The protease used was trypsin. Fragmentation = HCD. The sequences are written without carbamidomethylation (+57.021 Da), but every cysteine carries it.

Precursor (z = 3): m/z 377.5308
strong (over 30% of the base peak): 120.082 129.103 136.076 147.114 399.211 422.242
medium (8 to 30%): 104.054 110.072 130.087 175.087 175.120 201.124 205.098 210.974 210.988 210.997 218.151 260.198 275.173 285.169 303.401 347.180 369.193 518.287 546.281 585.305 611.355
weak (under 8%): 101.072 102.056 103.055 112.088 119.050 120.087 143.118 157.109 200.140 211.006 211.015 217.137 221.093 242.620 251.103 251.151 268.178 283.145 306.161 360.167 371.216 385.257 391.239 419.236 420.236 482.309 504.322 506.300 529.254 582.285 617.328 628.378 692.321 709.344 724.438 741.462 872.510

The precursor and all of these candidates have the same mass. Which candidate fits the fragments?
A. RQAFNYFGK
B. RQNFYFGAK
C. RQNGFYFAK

Candidate B. Totals of matched b and y ions: 2 for A, 9 for B and 4 for C.

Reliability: very strong, 99%
Annotated peaks: y_1 147.114 | y_2 218.151 | y_3 275.173 | y_4 422.242 | y_5 585.305 | b_2 285.169 | b_3 399.211 | b_4 546.281 | b_5 709.344 | y_1-H2O 129.103 | y_1-NH3 130.087 | y_2-H2O 200.140 | y_2-NH3 201.124 | b_4-NH3 529.254 | b_5-NH3 692.321 | a_3 371.216 | a_4 518.287 | internal-FG 205.098 | imm(Q) 101.072 | imm(R-NH3) 112.088 | imm(F) 120.082 | imm(Y) 136.076
Looks chimeric with: KRLTELMLK, charge 3, m/z 377.90; its peaks: y_2 260.198 | y_3 391.239 | y_4 504.322 | b_5 628.378 | b_6 741.462 | b_7 872.510